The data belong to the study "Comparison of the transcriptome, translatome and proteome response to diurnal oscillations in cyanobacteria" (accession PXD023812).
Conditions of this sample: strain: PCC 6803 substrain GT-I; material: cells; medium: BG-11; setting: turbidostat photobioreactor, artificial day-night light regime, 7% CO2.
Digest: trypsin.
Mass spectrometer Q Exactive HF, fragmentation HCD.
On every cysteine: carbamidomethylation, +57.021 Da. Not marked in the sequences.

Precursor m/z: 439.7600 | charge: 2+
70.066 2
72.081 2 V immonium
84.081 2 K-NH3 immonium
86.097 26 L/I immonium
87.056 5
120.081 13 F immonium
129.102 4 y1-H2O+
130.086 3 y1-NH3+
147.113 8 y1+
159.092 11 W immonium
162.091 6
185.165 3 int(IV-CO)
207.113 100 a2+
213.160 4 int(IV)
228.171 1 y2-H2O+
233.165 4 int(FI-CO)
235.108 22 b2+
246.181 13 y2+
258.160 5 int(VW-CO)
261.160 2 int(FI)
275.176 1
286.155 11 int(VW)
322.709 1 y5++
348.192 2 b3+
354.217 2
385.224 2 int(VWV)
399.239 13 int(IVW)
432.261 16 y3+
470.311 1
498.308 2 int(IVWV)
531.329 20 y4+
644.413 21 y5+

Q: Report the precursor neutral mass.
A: Using (m/z − 1.00728) × 2, the mass is 877.505 Da.

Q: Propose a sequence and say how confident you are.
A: SFIVWVK, almost certain

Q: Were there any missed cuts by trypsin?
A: Zero missed sites.